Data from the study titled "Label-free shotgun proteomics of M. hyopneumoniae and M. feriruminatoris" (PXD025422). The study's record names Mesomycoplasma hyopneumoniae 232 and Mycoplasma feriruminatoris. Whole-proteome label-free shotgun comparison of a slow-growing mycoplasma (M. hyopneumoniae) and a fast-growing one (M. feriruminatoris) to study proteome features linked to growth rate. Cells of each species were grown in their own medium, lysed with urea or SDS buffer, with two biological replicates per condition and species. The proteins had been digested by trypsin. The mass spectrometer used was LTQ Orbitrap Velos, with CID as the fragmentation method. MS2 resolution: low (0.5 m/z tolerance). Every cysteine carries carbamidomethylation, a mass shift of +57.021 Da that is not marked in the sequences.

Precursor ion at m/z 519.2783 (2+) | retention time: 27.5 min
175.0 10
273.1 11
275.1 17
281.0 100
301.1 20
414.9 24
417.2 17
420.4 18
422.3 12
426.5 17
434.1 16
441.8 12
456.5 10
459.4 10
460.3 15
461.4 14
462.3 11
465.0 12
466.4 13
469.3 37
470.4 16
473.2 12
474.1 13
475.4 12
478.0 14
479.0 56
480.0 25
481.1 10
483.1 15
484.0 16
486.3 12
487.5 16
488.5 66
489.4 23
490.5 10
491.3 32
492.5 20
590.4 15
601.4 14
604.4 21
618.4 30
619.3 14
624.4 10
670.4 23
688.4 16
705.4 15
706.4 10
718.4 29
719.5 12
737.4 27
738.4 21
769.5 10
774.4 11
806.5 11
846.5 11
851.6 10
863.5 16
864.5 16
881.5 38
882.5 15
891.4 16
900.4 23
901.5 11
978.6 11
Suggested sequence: RYNLASTGR
Est. probability: 99%
Formula: C43H72N16O14
Error: +0.6 ppm
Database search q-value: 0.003
Residues whose order the peaks leave open: none
Annotated peaks:
  175.0 y1+
  417.2 b3-NH3+
  434.1 b3+
  491.3 y5+
  601.4 b5-NH3+
  604.4 y6+
  618.4 b5+
  619.3 b5+ M+1
  688.4 b6-NH3+
  705.4 b6+
  718.4 y7+
  719.5 y7+ M+1
  806.5 b7+
  846.5 b8-NH3+
  863.5 b8+
  881.5 y8+
  882.5 y8+ M+1